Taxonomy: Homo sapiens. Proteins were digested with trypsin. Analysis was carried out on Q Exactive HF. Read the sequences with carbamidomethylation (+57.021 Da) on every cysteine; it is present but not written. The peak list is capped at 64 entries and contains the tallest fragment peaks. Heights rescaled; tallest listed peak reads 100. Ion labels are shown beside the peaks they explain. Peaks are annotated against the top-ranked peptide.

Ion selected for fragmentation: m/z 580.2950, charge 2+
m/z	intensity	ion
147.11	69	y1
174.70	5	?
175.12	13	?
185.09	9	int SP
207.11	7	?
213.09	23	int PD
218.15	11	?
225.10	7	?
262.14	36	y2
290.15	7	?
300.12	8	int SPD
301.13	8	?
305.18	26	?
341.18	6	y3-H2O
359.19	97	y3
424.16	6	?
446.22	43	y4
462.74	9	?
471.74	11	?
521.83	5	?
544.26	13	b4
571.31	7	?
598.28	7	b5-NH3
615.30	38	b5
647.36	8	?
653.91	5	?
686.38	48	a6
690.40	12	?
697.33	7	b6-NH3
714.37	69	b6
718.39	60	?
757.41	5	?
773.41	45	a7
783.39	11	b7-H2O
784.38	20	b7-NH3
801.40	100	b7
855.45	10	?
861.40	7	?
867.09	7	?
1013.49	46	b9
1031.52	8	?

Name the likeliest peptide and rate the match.
- RICNAVSPDK, probability 90%